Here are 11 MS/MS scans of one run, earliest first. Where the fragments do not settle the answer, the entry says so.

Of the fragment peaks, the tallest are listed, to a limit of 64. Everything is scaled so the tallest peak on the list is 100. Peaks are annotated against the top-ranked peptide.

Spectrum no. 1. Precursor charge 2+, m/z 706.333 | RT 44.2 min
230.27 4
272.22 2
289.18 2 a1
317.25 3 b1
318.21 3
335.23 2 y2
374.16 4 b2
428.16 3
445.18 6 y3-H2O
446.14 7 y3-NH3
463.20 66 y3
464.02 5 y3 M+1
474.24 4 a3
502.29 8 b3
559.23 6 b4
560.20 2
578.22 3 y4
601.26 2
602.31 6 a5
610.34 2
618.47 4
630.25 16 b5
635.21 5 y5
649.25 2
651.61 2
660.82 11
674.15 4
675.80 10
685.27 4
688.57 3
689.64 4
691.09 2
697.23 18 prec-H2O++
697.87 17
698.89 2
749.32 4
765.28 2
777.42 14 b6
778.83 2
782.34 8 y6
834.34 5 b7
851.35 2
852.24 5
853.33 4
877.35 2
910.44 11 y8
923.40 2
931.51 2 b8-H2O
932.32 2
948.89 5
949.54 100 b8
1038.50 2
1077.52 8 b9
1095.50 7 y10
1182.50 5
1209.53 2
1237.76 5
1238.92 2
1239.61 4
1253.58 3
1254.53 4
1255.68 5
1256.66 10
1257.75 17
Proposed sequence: [TMT6plex]-SGQGAFGN[Deamidated]QC[Carbamidomethyl]R
Match confidence: 0.99
Lower-ranked matches: none close
Theoretical neutral mass: 1410.6513 Da
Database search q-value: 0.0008
Residues the ladder does not order: C10-R11

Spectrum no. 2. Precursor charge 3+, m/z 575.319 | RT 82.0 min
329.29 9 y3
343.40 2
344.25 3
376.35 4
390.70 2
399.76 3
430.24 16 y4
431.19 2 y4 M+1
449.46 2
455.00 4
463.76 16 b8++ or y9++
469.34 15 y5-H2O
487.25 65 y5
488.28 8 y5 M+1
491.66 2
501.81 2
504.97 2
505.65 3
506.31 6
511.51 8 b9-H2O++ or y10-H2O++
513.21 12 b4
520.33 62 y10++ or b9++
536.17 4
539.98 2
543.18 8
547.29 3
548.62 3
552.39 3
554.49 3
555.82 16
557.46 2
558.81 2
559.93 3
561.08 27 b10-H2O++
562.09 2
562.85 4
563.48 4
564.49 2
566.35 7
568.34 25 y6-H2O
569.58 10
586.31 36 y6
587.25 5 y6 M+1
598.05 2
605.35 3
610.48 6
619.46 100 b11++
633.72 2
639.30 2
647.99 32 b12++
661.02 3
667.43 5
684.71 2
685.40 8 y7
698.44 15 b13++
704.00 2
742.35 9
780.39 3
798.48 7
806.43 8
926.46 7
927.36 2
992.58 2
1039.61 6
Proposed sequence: NLREDGIQIVVGTPGR
Match confidence: 0.99
Lower-ranked matches: none close
Theoretical neutral mass: 1722.9377 Da
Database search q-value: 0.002
Residues the ladder does not order: N1-E4, D5-I9, P14-R16

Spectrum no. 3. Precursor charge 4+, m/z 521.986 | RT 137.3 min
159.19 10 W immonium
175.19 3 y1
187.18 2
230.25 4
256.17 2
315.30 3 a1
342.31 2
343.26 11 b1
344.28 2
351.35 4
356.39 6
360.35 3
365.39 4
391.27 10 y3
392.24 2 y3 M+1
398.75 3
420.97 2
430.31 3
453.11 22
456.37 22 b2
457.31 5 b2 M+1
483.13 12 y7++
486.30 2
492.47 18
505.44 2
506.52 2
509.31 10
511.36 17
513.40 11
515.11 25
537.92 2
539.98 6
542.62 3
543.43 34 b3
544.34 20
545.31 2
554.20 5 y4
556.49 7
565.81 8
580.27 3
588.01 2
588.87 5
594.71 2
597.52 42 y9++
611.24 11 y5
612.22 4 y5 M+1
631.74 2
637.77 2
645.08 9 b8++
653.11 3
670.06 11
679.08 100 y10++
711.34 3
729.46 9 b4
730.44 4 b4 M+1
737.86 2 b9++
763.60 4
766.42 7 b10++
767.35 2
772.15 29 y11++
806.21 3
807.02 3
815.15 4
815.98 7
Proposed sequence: [TMT6plex]-ILSWYDNEWGYSER and a calcium ion in place of two protons (+37.947 Da), position not fixed by the fragments
Match confidence: 0.90
Lower-ranked matches: none close

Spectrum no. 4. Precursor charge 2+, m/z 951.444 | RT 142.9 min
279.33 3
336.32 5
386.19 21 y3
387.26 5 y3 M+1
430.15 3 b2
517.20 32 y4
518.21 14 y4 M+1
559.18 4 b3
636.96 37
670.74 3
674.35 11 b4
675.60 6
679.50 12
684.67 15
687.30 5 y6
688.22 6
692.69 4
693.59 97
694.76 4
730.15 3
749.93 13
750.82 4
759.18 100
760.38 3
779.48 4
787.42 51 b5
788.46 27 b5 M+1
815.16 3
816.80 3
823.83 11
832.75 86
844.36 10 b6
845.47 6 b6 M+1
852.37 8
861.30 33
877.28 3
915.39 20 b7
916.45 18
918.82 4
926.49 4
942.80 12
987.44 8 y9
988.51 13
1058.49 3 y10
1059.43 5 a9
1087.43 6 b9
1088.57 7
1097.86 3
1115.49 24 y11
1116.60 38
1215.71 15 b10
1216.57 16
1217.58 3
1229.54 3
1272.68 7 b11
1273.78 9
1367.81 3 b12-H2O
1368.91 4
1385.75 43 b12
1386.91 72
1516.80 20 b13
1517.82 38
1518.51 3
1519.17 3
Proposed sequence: [TMT6plex]-AEEDIGAGDQGIMFGY
Match confidence: 0.99
Lower-ranked matches: none close
Theoretical neutral mass: 1900.8716 Da
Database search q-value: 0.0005
Residues the ladder does not order: A1-E2, G8-D9, F14-Y16

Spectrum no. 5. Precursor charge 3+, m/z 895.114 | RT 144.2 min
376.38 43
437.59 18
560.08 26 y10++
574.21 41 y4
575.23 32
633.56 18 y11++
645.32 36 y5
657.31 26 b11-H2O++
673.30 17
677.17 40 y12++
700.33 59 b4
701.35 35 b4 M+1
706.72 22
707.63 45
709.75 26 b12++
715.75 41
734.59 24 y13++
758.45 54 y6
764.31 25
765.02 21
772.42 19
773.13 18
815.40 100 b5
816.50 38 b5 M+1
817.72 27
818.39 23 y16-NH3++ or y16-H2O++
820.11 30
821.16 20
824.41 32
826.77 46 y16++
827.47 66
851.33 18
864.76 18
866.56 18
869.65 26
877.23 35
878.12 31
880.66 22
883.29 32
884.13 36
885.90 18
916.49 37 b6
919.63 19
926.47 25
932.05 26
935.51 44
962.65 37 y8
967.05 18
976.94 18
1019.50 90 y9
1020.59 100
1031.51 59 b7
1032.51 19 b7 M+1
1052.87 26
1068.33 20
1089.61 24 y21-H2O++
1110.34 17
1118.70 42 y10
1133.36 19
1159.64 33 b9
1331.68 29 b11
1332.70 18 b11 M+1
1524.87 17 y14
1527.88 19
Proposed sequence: [TMT6plex]-EELVDTN[Deamidated]GAGDSFVGGFLAHYVR
Match confidence: 0.95
Lower-ranked matches: none close
Theoretical neutral mass: 2682.3129 Da
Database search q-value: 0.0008
Residues the ladder does not order: E1-V4, G8-A9, G16-F17, H20-R23

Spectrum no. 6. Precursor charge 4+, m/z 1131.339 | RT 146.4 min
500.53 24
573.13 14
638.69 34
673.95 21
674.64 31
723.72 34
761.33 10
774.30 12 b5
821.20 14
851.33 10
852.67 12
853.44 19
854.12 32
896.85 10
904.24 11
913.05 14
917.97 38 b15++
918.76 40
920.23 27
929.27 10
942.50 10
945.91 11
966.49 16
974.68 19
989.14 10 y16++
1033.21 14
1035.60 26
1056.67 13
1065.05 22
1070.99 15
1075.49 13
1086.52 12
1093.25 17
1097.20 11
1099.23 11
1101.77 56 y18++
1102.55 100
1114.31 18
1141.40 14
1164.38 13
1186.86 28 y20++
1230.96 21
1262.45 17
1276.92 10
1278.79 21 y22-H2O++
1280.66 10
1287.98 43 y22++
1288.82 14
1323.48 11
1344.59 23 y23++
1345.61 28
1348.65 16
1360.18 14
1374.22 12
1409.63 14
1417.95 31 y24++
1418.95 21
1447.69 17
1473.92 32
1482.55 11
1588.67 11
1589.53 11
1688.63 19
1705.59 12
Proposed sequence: [TMT6plex]-VAMQDATAQMAVLQFIN[Deamidated]SGLPQTAVPATVHC[Carbamidomethyl]DHLIDAK[TMT6plex] at M+1
Match confidence: 0.45
Lower-ranked matches: [TMT6plex]-VAMQDATAQMAVLQFINSGLPQ[Deamidated]TAVPATVHC[Carbamidomethyl]DHLIDAK[TMT6plex] at M+1 0.05; something unlisted 0.50

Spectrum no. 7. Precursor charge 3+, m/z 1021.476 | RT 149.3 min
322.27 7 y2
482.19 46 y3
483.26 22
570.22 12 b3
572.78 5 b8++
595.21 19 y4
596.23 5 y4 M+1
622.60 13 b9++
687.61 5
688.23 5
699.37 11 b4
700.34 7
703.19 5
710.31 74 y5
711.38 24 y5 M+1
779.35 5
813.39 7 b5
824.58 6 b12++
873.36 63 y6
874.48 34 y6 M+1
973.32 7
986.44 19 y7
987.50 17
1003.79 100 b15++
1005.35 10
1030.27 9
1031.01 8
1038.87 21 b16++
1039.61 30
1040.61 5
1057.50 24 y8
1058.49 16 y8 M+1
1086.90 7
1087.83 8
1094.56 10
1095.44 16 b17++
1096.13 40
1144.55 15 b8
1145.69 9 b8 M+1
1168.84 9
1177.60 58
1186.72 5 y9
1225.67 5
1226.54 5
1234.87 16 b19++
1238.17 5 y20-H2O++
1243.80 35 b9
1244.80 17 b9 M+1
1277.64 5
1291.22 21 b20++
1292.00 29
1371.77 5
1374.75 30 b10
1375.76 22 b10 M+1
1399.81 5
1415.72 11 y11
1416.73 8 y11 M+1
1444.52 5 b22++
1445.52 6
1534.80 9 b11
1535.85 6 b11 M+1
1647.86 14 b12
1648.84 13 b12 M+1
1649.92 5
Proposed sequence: [TMT6plex]-QLVENSDEVMC[Carbamidomethyl]IDNEALYDIC[Carbamidomethyl]FR
Match confidence: 0.99
Lower-ranked matches: none close
Theoretical neutral mass: 3061.4034 Da
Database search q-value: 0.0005
Residues the ladder does not order: Q1-V3, S6-E8, D13-N14

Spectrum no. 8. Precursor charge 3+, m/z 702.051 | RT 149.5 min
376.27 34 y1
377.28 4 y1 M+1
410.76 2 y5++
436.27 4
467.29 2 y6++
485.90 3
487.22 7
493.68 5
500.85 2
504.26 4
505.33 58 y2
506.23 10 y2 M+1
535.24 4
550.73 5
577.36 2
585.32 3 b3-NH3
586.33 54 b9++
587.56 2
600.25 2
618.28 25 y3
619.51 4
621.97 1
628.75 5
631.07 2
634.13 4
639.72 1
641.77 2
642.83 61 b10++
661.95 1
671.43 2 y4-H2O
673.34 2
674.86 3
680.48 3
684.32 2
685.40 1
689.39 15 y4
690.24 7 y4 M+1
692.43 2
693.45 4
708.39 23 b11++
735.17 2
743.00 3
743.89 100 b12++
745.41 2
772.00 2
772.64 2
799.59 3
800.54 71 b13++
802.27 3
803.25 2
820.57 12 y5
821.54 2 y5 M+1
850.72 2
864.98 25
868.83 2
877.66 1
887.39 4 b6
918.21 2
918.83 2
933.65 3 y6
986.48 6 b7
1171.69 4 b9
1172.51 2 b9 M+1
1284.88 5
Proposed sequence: [TMT6plex]-ENEGDLVNAIMALQ[Deamidated]K[TMT6plex]
Match confidence: 0.99
Lower-ranked matches: none close
Theoretical neutral mass: 2103.1288 Da
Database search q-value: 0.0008
Residues the ladder does not order: E1-L6, N8-A9

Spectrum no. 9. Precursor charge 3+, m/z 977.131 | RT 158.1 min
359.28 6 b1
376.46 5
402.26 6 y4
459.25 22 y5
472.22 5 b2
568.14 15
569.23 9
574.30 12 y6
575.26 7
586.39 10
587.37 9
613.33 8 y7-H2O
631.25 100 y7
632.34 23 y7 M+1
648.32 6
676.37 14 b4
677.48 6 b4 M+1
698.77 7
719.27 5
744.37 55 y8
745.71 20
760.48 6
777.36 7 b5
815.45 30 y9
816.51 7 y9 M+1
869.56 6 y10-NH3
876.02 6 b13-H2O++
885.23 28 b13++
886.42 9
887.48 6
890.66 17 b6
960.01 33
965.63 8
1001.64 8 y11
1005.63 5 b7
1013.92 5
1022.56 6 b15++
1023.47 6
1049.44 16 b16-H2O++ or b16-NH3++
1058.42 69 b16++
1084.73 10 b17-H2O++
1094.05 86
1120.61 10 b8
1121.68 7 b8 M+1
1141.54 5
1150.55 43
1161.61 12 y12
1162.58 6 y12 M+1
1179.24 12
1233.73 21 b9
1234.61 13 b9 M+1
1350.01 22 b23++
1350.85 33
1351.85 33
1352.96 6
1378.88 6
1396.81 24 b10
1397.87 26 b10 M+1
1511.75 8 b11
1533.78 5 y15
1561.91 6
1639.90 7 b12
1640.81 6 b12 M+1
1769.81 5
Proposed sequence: [TMT6plex]-ELGFTLDDLYDQEC[Carbamidomethyl]DAALGN[Deamidated]GGLGR
Match confidence: 0.98
Lower-ranked matches: none close
Theoretical neutral mass: 2928.3650 Da
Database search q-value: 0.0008
Residues the ladder does not order: G3-F4, G22-L23, G24-R25

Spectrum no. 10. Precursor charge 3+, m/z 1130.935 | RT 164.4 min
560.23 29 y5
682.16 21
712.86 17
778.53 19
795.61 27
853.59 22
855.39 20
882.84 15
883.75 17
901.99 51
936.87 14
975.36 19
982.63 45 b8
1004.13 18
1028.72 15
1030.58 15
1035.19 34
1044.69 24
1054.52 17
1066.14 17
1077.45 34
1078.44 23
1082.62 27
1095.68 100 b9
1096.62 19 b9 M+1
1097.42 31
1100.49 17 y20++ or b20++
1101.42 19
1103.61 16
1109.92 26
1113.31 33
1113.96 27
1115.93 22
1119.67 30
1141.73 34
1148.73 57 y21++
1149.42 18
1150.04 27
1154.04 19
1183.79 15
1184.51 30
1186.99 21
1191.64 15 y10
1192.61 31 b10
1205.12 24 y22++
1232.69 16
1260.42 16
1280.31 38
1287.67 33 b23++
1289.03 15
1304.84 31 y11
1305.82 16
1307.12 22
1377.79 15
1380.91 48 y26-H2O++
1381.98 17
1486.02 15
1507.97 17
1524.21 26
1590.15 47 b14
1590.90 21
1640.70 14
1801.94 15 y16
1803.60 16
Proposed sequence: [TMT6plex]-AQLAVGNVLPIGNLPEGTIIC[Carbamidomethyl]N[Deamidated]VEQNVGDR
Match confidence: 0.45
Lower-ranked matches: [TMT6plex]-AQLAVGNVLPIGNLPEGTIIC[Carbamidomethyl]NVEQ[Deamidated]NVGDR 0.20; [TMT6plex]-AQLAVGNVLPIGN[Deamidated]LPEGTIIC[Carbamidomethyl]NVEQNVGDR 0.05; [TMT6plex]-AQLAVGNVLPIGNLPEGTIIC[Carbamidomethyl]NVEQN[Deamidated]VGDR 0.05; something unlisted 0.25

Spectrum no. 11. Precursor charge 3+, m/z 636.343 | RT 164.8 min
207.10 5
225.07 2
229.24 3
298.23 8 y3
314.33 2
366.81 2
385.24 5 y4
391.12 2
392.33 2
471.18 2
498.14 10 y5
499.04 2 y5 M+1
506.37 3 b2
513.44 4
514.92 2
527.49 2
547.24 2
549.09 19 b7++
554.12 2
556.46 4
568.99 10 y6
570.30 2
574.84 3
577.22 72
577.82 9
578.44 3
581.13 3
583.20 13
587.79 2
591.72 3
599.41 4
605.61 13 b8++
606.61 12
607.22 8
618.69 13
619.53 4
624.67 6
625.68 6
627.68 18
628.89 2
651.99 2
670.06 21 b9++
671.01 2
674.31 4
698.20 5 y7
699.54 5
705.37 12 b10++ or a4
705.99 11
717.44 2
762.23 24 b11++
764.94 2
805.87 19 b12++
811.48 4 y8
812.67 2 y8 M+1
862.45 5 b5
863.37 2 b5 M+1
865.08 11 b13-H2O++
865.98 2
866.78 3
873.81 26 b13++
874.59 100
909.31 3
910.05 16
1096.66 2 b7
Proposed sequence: [TMT6plex]-LYQVEYAIEAISHAA
Match confidence: 0.90
Lower-ranked matches: none close
Theoretical neutral mass: 1906.0039 Da
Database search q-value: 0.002
Residues the ladder does not order: L1-Y2, Q3-E5, Y6-A7

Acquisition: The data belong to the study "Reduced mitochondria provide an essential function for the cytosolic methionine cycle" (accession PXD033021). Source species: Paratrimastix pyriformis. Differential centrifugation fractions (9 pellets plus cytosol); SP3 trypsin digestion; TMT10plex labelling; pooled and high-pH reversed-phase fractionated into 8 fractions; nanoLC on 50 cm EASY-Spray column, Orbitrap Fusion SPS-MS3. Sample conditions: material: cells; tmt channels: differential centrifugation subcellular fractions (LOPIT). Protein cleavage by trypsin. Acquisition details: instrument Orbitrap Fusion, fragmentation CID. Fragment masses are of low resolution, good to about 0.5 m/z.